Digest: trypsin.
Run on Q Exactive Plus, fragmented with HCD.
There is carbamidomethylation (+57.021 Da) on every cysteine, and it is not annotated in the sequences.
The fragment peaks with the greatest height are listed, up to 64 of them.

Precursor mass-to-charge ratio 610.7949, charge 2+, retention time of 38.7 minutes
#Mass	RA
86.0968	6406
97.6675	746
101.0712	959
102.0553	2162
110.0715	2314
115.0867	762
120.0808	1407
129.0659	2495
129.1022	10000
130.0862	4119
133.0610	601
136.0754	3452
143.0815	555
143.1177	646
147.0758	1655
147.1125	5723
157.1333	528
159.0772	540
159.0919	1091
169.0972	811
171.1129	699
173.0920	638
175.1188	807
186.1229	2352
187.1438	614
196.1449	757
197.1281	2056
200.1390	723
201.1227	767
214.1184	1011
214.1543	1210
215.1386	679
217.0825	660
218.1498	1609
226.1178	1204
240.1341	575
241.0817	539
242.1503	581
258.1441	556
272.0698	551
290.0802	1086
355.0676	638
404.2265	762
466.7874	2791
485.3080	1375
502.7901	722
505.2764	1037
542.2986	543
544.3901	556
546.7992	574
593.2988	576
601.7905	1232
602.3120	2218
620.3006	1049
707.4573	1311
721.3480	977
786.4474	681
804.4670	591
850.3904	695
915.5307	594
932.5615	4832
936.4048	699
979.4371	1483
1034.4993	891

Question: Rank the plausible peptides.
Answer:
1) QIEETDTWAK 0.99

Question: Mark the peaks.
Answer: 86.0968 = immonium L/I, 101.0712 = a1, 102.0553 = immonium E, 129.1022 = y1-H2O, 130.0862 = y1-NH3, 147.1125 = y1, 159.0919 = immonium W, 200.1390 = y2-H2O, 201.1227 = y2-NH3, 214.1543 = a2, 218.1498 = y2, 242.1503 = b2, 404.2265 = y3, 505.2764 = y4, 601.7905 = precursor-H2O++, 620.3006 = y5, 721.3480 = y6, 850.3904 = y7, 979.4371 = y8

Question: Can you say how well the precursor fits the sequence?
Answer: Using the theoretical m/z of 610.7933, one obtains an error of +2.6 ppm.

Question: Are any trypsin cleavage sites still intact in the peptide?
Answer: Zero.

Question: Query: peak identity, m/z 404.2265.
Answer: The peak at m/z 404.2265 belongs to y3, i.e. the last 3 residues (WAK), charge 1+.